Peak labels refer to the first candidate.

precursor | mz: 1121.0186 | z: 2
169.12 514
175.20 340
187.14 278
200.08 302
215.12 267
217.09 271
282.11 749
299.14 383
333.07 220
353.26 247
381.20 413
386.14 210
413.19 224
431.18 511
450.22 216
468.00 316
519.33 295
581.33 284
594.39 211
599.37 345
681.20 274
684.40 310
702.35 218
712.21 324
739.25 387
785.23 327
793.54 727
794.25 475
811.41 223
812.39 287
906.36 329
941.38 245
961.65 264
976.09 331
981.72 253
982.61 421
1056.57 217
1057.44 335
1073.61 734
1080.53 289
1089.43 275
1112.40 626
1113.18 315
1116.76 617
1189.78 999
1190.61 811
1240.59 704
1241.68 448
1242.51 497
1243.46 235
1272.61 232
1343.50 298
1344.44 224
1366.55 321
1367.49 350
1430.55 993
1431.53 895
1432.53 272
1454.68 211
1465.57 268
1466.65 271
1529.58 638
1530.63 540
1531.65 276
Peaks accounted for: 594.39 y5, 681.20 y6, 812.39 y7, 941.38 y8, 1056.57 y9, 1242.51 y11, 1343.50 y12, 1430.55 y13, 1529.58 y14, 906.36 y17 2+, 215.12 b2, 431.18 b4, 599.37 b6, 811.41 b8, 200.08 y2-H2O, 413.19 b4-H2O, 581.33 b6-H2O, 187.14 a2, 684.40 a7, 1272.61 a13, 1243.46 y11 M+1, 1344.44 y12 M+1, 1431.53 y13 M+1, 1530.63 y14 M+1
Possible sequences:
1. LTDTPAIVSTDADEMSTQM[Oxidation]AK, 98%
PTMs: oxidation on M19 | Formula: C91H153N23O38S2 | Calculated mass: 2240.0188 Da | Error: +1.7 ppm | Intensity explained: 36% | Bond coverage: 12 of 20 | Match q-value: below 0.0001 | Neutral mass: 2240.023 Da

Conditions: Digest: trypsin. The spectra come from Orbitrap Fusion, and fragmentation was by HCD. The fragment scans are low resolution (about ±0.5 m/z).